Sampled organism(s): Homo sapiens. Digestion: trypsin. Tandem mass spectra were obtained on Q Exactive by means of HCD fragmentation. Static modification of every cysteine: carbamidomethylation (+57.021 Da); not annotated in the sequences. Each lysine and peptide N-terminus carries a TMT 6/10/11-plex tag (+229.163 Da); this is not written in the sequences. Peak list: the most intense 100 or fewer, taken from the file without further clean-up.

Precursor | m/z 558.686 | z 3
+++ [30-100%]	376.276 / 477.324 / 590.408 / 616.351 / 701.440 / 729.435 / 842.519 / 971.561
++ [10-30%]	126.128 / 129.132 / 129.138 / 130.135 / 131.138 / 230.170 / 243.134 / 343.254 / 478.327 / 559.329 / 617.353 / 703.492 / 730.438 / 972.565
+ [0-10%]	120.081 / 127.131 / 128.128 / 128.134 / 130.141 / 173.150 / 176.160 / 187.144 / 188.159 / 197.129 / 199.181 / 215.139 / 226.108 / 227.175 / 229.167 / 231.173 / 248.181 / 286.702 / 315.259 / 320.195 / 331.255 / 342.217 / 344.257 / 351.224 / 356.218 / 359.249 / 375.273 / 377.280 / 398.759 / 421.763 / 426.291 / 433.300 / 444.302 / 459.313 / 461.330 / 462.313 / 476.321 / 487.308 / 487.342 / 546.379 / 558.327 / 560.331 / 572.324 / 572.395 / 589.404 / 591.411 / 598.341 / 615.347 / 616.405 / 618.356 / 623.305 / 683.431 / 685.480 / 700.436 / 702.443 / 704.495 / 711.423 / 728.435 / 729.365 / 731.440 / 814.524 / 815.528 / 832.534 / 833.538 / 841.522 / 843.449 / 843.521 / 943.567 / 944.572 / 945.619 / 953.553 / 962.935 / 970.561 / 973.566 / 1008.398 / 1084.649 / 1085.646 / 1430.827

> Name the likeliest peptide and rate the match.
LTDGILEIITK
Certainty: 0.99
Next best: nothing close

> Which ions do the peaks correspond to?
126.128 (reporter ion) | 127.131 (reporter ion) | 128.128 (reporter ion) | 128.134 (reporter ion) | 129.132 (reporter ion) | 129.138 (reporter ion) | 130.135 (reporter ion) | 130.141 (reporter ion) | 131.138 (reporter ion) | 187.144 (int IT-CO) | 197.129 (int IT-H2O) | 199.181 (int IL-CO) | 215.139 (int IT) | 227.175 (int IL) | 230.170 (cleaved tag) | 231.173 (cleaved tag iso1) | 243.134 (int LE) | 286.702 (y3-H2O²⁺) | 315.259 (a1) | 343.254 (b1) | 344.257 (b1 iso1) | 356.218 (int ILE) | 359.249 (y1-NH3) | 376.276 (y1) | 377.280 (y1 iso1) | 426.291 (b2-H2O) | 444.302 (b2) | 459.313 (y2-H2O) | 477.324 (y2) | 478.327 (y2 iso1) | 572.395 (y3-H2O) | 590.408 (y3) | 591.411 (y3 iso1) | 598.341 (b4-H2O) | 616.351 (b4) | 617.353 (b4 iso1) | 618.356 (b4 iso2) | 685.480 (y4-H2O) | 701.440 (a5) | 702.443 (a5 iso1) | 703.492 (y4) | 704.495 (y4 iso1) | 711.423 (b5-H2O) | 729.435 (b5) | 730.438 (b5 iso1) | 731.440 (b5 iso2) | 814.524 (y5-H2O) | 815.528 (y5-H2O iso1) | 832.534 (y5) | 833.538 (y5 iso1) | 842.519 (b6) | 843.521 (b6 iso1) | 943.567 (a7) | 944.572 (a7 iso1) | 945.619 (y6) | 953.553 (b7-H2O) | 971.561 (b7) | 972.565 (b7 iso1) | 973.566 (b7 iso2) | 1084.649 (b8) | 1085.646 (b8 iso1)

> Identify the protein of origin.
Tetratricopeptide repeat protein 39A (TTC39A, Q5SRH9), residues 476 to 486.

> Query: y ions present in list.
y1, y2, y3, y4, y5 and y6.

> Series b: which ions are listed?
b1, b2, b4, b5, b6, b7 and b8.

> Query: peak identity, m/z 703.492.
The identity of the m/z 703.492 peak is y4: the last 4 residues (IITK), charge 1+.